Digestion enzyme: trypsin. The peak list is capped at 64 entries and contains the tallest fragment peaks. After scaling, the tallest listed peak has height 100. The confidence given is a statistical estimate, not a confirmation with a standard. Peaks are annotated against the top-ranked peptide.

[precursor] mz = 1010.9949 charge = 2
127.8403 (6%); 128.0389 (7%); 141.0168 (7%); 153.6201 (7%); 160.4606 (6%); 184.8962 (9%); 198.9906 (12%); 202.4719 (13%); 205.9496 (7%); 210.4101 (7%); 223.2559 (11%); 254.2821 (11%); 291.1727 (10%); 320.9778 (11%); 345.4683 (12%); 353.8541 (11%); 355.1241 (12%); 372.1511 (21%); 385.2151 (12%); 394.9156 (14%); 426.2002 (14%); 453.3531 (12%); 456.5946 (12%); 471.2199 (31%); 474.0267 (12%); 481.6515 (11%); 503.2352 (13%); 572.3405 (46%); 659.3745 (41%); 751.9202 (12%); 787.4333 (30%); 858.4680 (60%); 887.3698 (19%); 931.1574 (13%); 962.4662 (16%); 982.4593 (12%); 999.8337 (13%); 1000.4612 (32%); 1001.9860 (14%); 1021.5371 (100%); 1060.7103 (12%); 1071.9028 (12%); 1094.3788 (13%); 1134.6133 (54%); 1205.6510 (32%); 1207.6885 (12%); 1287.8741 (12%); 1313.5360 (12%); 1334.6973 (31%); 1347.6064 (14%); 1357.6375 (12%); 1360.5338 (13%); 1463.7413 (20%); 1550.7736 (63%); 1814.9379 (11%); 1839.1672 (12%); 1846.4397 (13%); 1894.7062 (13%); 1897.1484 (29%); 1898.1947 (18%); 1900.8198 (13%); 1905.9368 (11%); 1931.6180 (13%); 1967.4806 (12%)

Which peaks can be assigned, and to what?
355.1241 is b4-NH3+, 372.1511 is b4+, 471.2199 is b5+, 572.3405 is y5+, 659.3745 is y6+, 787.4333 is y7+, 858.4680 is y8+, 887.3698 is b9+, 982.4593 is b10-H2O+, 1000.4612 is b10+, 1001.9860 is parent-H2O++, 1021.5371 is y9+, 1134.6133 is y10+, 1205.6510 is y11+, 1334.6973 is y12+, 1463.7413 is y13+, 1550.7736 is y14+

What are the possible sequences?
GQDAVSEEAIYAQSPQLSK (99%)

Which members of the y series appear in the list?
y5, y6, y7, y8, y9, y10, y11, y12, y13 and y14.

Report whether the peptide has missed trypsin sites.
No, none.